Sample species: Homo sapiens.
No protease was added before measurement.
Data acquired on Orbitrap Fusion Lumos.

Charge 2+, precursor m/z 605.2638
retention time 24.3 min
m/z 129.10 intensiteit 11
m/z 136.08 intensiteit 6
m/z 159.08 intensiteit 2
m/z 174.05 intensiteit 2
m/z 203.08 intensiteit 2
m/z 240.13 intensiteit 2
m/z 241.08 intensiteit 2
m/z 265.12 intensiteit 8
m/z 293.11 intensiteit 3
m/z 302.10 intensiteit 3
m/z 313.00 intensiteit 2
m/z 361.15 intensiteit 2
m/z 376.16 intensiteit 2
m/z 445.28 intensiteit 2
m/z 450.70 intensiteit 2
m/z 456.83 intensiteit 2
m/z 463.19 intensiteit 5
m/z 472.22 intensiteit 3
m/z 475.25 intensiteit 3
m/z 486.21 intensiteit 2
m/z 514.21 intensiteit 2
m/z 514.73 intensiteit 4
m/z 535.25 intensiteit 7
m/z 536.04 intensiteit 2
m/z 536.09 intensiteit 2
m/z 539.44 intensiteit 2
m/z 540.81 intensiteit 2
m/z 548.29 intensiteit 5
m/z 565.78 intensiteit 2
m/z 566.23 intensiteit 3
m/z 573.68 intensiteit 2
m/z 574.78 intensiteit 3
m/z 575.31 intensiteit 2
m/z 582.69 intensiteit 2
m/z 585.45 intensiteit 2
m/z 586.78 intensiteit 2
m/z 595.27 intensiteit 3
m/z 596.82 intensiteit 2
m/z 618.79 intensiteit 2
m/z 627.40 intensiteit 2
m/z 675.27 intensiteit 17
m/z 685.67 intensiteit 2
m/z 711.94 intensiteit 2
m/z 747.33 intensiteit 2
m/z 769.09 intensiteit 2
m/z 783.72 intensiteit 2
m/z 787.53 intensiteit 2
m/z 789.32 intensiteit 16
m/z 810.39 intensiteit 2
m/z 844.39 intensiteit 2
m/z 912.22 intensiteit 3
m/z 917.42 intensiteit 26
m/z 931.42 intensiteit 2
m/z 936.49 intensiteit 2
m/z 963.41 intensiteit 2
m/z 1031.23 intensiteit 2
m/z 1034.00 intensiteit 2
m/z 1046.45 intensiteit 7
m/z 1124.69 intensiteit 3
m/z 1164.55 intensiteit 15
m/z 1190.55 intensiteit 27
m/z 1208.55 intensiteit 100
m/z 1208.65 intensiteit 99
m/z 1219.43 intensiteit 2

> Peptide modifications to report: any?
No, there is none to report.

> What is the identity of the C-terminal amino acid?
Y = tyrosine.

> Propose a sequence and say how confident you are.
YEKNPDSHGY, probability 0.99

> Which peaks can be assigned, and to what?
| m/z | ion |
|---|---|
| 136.08 | immonium Y |
| 265.12 | a2 |
| 293.11 | b2 |
| 376.16 | y3 |
| 463.19 | y4 |
| 486.21 | b8^2 |
| 514.73 | b9^2 |
| 535.25 | b4 |
| 675.27 | y6 |
| 747.33 | b6 |
| 789.32 | y7 |
| 917.42 | y8 |
| 1046.45 | y9 |